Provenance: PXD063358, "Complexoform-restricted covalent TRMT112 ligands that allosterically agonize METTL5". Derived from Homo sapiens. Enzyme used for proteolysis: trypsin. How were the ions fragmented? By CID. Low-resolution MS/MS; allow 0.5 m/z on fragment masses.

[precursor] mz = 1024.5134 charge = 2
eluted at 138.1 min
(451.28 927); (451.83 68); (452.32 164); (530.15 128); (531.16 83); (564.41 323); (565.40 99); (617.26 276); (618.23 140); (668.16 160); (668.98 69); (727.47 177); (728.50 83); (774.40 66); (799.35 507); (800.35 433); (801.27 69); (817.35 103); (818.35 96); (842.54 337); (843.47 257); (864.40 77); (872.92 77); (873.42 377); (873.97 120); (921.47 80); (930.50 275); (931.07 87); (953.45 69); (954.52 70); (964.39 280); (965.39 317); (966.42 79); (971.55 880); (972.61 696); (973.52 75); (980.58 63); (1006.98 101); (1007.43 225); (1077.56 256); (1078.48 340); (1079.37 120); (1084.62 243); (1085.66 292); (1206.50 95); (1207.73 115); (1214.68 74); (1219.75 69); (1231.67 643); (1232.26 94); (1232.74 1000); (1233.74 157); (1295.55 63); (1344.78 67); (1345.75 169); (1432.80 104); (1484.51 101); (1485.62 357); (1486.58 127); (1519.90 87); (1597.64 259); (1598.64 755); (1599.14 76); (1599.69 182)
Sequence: (ac)-M(ox)NPESSIFIEDYLK(tmtpro)
Conf.: 0.99
Alternatives: -
Mods: acetylation on the N-terminus, oxidation on M1 and a TMTpro tag on K14; Monoisotopic mass: 2047.0145 Da; Precursor error: -1.1 ppm; Bond coverage: 11 of 13; From protein: Apolipoprotein L2 (APOL2, Q9BQE5); Stretches of unproven order: M1-N2, P3-E4
Identified fragments: 451.28 y1, 530.15 b4, 564.41 y2, 565.40 y2 13C, 617.26 b5, 618.23 b5 13C, 727.47 y3, 728.50 y3 13C, 799.35 b7-18, 817.35 b7, 842.54 y4, 873.42 y12(2+), 953.45 y5-18, 954.52 y5-17, 964.39 b8, 971.55 y5, 972.61 y5 13C, 1077.56 b9, 1084.62 y6, 1206.50 b10, 1214.68 y7-17, 1231.67 y7, 1344.78 y8, 1484.51 b12, 1597.64 b13